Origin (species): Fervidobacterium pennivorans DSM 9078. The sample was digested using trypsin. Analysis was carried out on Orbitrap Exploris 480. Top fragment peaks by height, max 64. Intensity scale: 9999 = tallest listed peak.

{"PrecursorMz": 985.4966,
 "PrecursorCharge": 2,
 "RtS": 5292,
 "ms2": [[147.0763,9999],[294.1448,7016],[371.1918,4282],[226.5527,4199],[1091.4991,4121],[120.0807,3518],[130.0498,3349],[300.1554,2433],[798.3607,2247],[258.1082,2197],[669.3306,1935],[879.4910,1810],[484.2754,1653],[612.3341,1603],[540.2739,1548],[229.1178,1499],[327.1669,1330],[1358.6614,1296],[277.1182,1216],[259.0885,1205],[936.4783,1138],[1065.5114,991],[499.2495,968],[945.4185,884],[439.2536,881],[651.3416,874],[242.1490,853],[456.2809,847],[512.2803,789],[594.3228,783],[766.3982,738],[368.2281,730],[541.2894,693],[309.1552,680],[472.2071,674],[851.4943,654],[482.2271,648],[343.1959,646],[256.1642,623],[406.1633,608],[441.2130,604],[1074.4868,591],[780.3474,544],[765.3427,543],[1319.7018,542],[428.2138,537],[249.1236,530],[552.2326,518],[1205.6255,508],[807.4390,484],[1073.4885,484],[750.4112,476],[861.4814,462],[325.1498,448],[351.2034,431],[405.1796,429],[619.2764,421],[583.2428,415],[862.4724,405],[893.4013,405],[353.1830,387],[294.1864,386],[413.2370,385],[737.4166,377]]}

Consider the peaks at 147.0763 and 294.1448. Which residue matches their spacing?
The observed gap, 147.0685, agrees with the residue mass of phenylalanine (F), 147.0684.

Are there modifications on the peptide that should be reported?
No, there is none to report.

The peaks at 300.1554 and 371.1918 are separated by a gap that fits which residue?
A residue mass of 71.0371, that of alanine (A), matches the observed gap of 71.0364.

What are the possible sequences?
LDAALQGPLPTQGGVEEFQ (near certain, 99%)

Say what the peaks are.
{"120.0807": "imm(F)", "130.0498": "y1-17", "147.0763": "y1", "229.1178": "b2", "242.1490": "int. LQ", "256.1642": "int. AAL", "258.1082": "int. DAA", "277.1182": "y2-17", "294.1448": "y2", "300.1554": "b3", "309.1552": "int. PTQ-18", "327.1669": "int. PTQ", "343.1959": "a4", "353.1830": "b4-18", "371.1918": "b4", "405.1796": "y3-18", "406.1633": "y3-17", "456.2809": "a5", "484.2754": "b5", "540.2739": "int. PTQGGV", "552.2326": "y4", "594.3228": "b6-18", "612.3341": "b6", "651.3416": "b7-18", "765.3427": "y7", "851.4943": "a9", "861.4814": "b9-18", "862.4724": "b9-17", "879.4910": "b9", "893.4013": "y8", "1073.4885": "y10-18", "1074.4868": "y10-18 M+1", "1091.4991": "y10", "1319.7018": "b14", "1358.6614": "y13"}